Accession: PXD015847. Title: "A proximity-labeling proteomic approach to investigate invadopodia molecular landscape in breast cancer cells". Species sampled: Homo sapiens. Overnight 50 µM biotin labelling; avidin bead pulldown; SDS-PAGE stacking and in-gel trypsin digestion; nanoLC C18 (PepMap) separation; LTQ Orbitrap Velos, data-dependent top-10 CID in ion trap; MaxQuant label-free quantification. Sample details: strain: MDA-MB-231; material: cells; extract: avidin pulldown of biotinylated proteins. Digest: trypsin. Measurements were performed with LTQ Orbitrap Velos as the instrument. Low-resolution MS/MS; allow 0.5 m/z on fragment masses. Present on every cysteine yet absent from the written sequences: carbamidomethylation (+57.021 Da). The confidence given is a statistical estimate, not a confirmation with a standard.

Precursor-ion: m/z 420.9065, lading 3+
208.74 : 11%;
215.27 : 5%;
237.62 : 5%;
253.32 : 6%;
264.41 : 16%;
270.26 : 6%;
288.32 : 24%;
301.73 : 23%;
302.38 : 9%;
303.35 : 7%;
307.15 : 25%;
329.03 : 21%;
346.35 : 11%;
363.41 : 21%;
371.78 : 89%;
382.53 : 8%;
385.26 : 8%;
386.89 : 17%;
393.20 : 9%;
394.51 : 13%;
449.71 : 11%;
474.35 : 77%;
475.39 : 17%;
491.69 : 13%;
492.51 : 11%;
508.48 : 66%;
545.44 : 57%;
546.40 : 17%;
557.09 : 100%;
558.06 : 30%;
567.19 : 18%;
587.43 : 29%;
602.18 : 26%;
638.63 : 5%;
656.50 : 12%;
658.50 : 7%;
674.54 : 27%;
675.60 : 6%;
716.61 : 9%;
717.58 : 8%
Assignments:
- y3 2+ +LRK, 208.74
- y4 +E, 545.44
- y5 +E, 674.54
- y6 2+ +L, 394.51
- b2 +[+42.0106]-RF, 346.35
- b3 +Q, 474.35
- b3 2+, 237.62
- b4 +L, 587.43
- b5 +E, 716.61
- b3 iso1, 475.39
- y4 iso1, 546.40
- y5 iso1, 675.60
Top candidate: [+42.0106]-RFQLEELRK (strong, 85%); else none of these (very weak, 15%)
PTMs: acetylation on the N-terminus
Molecular formula: C56H93N17O16
Precursor error: -0.8 ppm
Share of listed intensity explained: 32%
Cleavages seen: 5 of 8
From protein: Ataxin-2-like protein (ATXN2L, Q8WWM7)
Protein positions: 539-547
Neutral mass: 1259.698 Da